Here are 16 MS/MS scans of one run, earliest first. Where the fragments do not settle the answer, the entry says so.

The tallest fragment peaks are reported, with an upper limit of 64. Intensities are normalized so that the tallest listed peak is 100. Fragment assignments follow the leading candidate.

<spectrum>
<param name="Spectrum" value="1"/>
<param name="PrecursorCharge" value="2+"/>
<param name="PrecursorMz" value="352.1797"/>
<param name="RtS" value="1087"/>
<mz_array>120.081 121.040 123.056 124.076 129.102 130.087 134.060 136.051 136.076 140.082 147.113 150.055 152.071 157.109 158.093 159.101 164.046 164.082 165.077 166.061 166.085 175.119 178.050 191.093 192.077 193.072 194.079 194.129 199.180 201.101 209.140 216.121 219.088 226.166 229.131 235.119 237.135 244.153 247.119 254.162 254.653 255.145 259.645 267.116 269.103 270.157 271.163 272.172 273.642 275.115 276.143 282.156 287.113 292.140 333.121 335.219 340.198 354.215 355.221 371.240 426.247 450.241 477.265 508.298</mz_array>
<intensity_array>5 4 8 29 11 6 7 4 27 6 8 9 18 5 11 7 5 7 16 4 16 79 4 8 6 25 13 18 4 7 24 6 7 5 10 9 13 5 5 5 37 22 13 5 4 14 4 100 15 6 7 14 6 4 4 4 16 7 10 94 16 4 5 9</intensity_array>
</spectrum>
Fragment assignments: -
Interpretation: unknown

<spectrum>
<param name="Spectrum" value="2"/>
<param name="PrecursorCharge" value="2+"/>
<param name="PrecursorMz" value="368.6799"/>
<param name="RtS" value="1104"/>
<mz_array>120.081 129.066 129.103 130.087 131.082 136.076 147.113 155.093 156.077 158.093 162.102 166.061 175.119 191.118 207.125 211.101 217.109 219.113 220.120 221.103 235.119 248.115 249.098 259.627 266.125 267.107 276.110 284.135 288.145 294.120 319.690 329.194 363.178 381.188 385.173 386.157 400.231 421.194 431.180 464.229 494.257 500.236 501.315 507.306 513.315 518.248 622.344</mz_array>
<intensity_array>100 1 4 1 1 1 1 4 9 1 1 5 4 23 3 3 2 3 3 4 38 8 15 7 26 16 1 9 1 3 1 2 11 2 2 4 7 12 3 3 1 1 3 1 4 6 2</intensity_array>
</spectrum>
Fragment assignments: -
Interpretation: none found

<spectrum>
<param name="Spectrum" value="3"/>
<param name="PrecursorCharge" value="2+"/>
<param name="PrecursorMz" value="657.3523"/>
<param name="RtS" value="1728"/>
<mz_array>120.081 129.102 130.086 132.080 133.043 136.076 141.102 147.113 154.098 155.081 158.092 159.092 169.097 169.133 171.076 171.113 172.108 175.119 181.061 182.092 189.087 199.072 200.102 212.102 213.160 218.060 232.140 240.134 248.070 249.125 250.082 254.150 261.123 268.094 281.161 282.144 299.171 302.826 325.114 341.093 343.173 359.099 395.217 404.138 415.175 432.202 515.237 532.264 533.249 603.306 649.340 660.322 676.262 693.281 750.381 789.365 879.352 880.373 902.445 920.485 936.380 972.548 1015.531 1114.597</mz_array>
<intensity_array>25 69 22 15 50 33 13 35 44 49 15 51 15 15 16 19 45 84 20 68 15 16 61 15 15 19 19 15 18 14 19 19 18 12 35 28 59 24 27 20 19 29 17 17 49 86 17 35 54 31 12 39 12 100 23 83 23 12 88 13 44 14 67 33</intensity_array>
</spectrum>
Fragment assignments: -
Interpretation: no reliable match

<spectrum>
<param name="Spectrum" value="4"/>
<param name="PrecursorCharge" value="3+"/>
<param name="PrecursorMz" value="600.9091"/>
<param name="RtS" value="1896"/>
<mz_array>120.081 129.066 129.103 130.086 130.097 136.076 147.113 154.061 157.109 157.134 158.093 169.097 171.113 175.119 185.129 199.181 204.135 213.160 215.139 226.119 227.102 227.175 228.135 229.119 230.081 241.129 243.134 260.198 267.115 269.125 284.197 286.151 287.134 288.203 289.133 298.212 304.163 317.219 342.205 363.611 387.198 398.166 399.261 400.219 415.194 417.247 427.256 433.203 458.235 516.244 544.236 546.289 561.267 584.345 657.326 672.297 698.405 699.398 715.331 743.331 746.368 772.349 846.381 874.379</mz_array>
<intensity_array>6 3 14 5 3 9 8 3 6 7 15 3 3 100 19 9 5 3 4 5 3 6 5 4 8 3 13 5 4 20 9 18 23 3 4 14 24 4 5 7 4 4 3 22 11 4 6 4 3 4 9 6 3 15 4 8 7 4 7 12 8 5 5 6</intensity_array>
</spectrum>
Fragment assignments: -
Interpretation: unassigned

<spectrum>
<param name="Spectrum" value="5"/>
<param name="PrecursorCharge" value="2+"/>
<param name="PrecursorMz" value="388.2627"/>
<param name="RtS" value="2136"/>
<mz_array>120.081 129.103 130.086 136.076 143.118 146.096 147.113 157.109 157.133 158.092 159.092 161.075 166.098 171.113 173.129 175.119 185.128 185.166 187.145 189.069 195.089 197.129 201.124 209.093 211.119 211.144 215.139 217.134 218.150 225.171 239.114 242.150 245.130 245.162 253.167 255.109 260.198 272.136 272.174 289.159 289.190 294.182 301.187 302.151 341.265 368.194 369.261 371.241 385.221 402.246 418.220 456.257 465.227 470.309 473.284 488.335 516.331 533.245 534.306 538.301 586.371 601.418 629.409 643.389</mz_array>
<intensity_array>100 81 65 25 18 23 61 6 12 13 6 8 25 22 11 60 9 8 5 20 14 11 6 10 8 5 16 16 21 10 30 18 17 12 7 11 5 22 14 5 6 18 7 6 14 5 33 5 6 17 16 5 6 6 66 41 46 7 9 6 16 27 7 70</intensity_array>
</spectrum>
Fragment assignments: -
Interpretation: unidentified
A peptide near this m/z would explain some peaks: MGIALNR [z=2] - y1 175.119, b2 189.069, b3 302.151, y3 402.246, y4 473.284, y5 586.371, y6 643.389

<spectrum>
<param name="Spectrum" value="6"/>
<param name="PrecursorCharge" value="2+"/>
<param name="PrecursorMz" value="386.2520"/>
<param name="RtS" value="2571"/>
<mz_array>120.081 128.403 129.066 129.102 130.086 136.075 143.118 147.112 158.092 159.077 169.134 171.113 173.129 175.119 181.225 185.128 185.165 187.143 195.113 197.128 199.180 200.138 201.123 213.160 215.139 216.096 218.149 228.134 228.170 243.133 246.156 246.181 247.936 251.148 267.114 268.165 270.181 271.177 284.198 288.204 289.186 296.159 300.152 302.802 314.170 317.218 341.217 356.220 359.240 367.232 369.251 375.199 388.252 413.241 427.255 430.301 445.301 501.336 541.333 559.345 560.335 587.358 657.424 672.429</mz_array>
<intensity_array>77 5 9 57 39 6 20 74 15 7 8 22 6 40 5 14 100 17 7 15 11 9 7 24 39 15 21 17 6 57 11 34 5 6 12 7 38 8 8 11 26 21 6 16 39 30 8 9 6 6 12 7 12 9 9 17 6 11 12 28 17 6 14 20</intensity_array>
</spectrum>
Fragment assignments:
147.112  y1 +K
246.181  y2 +V
317.218  y3 +A
430.301  y4 +I
559.345  y5 +E
672.429  y6 +I
213.160  b2 +VI
129.102  y1-H2O
130.086  y1-NH3
228.170  y2-H2O
541.333  y5-H2O
185.165  a2
284.198  internal IAV
296.159  internal EIA-H2O
314.170  internal EIA
356.220  internal IEI
413.241  internal EIAV
427.255  internal IEIA
Interpretation: VIEIAVK
Estimated probability: 0.95

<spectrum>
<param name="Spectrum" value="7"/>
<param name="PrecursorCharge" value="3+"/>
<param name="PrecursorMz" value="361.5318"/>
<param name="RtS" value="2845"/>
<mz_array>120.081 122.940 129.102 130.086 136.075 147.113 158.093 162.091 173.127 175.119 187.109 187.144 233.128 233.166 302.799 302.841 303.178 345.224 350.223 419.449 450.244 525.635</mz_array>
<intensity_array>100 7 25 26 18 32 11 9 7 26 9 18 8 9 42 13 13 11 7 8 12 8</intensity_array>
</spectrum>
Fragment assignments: -
Interpretation: none found

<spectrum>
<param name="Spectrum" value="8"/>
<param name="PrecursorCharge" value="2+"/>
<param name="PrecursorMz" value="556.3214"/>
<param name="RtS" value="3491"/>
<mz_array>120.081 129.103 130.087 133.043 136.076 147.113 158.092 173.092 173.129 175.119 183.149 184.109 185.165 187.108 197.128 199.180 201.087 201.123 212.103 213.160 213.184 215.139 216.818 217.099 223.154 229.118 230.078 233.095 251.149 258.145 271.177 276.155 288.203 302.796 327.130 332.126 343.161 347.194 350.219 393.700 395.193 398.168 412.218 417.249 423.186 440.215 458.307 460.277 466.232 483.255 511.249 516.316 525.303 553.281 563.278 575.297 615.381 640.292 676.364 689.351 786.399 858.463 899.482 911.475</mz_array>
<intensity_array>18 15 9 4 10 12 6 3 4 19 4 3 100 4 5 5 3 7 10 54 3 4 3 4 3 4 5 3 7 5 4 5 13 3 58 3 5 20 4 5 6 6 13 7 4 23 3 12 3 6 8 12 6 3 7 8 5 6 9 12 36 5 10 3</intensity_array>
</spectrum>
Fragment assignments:
147.113  y1 +K
276.155  y2 +E
347.194  y3 +A
460.277  y4 +I
129.103  y1-H2O
130.087  y1-NH3
258.145  y2-H2O
Interpretation: [Gln->pyro-Glu]-QNILSIIAEK
Estimated probability: 0.55

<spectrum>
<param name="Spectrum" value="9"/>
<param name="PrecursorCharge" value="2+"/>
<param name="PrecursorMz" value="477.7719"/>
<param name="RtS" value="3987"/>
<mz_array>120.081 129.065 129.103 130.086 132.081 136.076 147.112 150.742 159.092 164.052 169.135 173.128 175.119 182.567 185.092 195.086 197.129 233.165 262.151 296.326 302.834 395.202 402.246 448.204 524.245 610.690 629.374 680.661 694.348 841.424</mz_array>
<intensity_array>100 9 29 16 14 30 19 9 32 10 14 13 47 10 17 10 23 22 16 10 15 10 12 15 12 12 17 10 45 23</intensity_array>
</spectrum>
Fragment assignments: -
Interpretation: none found

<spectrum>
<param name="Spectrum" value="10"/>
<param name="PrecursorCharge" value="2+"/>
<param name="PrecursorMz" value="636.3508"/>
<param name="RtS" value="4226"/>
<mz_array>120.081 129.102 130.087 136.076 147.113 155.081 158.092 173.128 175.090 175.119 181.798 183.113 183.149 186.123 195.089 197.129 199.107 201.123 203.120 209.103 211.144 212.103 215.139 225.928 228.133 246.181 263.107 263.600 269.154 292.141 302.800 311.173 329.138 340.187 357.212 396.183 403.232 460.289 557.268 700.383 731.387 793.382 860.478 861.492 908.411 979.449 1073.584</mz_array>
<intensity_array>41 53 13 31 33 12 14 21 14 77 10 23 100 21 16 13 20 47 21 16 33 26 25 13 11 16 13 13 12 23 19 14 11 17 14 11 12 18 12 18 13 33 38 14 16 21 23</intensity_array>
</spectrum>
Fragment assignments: -
Interpretation: no confident match

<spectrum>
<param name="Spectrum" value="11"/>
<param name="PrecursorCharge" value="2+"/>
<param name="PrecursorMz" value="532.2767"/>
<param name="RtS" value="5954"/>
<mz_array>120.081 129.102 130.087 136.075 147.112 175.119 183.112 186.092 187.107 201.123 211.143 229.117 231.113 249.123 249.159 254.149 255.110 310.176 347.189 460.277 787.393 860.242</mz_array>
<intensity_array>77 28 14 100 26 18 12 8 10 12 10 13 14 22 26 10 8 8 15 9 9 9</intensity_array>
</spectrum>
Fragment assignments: -
Interpretation: unknown

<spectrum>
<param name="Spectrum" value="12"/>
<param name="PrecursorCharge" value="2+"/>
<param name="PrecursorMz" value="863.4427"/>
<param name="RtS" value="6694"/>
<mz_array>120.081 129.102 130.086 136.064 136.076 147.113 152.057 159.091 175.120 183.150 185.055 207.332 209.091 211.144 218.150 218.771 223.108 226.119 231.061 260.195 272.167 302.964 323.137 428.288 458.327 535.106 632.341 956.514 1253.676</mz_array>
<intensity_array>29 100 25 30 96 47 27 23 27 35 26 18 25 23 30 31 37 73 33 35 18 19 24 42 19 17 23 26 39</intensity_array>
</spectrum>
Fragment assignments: -
Interpretation: no peptide assigned

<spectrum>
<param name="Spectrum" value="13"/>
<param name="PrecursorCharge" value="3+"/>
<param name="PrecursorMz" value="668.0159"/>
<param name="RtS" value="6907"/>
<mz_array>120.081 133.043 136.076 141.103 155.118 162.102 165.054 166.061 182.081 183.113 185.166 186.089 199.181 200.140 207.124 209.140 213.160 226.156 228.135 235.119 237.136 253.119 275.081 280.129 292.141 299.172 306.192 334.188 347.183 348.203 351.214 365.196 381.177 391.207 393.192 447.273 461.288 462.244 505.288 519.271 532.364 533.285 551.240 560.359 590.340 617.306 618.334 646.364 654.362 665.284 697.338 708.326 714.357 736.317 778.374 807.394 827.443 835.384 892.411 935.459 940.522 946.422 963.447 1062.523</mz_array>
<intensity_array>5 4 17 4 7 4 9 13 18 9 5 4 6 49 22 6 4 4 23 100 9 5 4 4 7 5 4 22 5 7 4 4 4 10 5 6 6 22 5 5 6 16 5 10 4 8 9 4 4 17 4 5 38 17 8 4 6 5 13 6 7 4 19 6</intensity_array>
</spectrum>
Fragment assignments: -
Interpretation: unidentified

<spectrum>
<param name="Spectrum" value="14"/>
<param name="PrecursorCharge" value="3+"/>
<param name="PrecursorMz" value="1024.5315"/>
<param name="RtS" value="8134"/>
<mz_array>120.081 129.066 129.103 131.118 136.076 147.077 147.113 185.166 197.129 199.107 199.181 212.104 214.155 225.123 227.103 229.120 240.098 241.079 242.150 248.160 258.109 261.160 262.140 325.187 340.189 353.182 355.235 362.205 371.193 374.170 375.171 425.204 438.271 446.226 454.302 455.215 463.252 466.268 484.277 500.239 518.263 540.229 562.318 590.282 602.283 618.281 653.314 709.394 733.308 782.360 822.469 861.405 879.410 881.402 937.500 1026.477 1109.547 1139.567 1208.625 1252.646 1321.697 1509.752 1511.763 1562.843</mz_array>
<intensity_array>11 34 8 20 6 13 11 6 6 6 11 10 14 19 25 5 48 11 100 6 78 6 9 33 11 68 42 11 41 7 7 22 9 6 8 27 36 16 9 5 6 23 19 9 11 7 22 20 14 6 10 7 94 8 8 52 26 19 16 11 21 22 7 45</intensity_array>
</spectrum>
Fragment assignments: -
Interpretation: no peptide assigned

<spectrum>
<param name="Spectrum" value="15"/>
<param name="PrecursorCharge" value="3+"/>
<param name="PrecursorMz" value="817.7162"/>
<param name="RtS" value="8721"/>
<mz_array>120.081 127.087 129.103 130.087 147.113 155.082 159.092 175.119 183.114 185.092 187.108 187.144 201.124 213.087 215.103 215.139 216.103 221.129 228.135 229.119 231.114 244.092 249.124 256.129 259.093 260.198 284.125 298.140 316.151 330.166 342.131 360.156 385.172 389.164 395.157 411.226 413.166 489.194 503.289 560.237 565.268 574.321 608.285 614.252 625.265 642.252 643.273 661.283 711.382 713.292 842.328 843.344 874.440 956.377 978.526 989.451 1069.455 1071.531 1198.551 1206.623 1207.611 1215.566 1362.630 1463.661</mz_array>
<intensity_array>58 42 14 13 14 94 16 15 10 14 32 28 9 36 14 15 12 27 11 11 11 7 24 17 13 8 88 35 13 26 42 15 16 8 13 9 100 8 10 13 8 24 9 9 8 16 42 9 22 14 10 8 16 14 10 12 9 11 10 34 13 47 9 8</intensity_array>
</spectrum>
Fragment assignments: -
Interpretation: no reliable match

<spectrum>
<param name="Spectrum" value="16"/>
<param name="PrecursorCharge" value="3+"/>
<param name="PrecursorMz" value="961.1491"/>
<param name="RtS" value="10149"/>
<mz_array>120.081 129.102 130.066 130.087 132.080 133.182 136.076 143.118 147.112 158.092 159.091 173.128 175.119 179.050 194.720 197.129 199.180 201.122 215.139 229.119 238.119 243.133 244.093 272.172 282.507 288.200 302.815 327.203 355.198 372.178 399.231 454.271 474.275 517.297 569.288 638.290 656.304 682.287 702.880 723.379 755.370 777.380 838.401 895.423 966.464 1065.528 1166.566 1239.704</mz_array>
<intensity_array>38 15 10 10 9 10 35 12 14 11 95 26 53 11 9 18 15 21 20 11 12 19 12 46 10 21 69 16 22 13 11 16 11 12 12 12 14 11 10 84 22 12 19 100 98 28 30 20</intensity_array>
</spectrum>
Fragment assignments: -
Interpretation: unidentified

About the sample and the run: Species in the dataset: Candida albicans and Proteus mirabilis HI4320. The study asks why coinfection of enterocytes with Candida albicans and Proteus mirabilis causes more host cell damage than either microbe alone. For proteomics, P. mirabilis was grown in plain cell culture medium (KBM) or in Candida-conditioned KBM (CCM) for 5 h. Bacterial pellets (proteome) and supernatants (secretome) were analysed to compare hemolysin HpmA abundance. Conditions of this sample: strain: HI4320; medium: KBM cell culture medium; treatment: none (unconditioned medium); time: 5 h. Enzyme used for proteolysis: trypsin. Recorded on Q Exactive HF.